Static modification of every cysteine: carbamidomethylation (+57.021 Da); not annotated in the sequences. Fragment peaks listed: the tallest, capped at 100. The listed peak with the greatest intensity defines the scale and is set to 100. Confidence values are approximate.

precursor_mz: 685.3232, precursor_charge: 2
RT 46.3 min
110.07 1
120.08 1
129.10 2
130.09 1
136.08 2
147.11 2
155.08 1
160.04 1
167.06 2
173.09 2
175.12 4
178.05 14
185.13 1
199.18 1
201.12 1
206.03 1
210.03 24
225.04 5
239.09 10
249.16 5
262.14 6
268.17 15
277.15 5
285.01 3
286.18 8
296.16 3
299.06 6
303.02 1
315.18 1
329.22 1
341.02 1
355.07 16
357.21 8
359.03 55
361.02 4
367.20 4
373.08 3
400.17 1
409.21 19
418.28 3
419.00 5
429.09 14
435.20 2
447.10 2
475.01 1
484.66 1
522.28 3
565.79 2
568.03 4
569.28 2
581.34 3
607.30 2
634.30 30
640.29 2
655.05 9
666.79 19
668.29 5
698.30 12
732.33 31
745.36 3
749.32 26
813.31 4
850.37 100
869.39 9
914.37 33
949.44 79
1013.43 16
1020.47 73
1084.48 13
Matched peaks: b2-18 155.08, b2 173.09, y1 175.12, b3-18 268.17, b3 286.18, a4 329.22, b4 357.21, y6-64 634.30, y6 698.30, y7-64 749.32, y8-64 850.37, y8 914.37, y9-64 949.44, y10-64 1020.47, y10 1084.48
Top hit: ATIAVTDTSM[Oxidation]GMR [weak, 60%]; or ATIAVTDTSMGM[Oxidation]R [very weak, 35%]
Protein: Chitin-binding type-2 domain-containing protein (CHLRE_08g363100v5, A0A2K3DGN6)
Residues: 149-161
Neutral mass: 1368.632 Da

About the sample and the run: The sample derives from Chlamydomonas reinhardtii. Sample details: material: isolated lipid droplets; treatment: nitrogen starvation; genotype: abhd1-1 knockout. The proteins underwent trypsin digestion. Mass spectrometer: Q Exactive HF.